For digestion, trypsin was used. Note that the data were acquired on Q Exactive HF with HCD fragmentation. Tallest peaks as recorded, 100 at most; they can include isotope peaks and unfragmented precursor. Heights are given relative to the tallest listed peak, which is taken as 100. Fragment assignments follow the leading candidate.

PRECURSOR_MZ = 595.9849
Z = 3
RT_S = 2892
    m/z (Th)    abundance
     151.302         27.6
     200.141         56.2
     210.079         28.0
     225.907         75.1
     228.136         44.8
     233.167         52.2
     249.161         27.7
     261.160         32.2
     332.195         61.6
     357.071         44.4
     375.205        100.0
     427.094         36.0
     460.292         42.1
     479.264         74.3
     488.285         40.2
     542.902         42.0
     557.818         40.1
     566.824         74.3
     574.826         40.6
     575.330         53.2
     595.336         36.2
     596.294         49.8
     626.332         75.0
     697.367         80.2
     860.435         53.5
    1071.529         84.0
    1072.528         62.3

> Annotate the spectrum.
y3 +GQK 332.195; y4 +F 479.264; y5 +F 626.332; y6 +A 697.367; y7 +Y 860.435; y9 +PN 1071.529; b2 +LF 261.160; b3 +N 375.205; b4 +I 488.285; a2 233.167; a4 460.292; internal-NI-28 200.141; internal-NI 228.136; y9 iso1 1072.528

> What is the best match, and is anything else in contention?
#1 LFNIVQPNYAFFGQK (0.99)

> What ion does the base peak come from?
What appears at m/z 375.205 is b3, namely the first 3 residues (LFN), charge 1+.

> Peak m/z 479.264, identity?
m/z 479.264 is assigned as y4, that is, the last 4 residues (FGQK), charge 1+.

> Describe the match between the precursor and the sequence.
We calculate m/z 595.9823, so the error is +4.4 ppm.

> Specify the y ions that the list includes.
y3, y4, y5, y6, y7 and y9.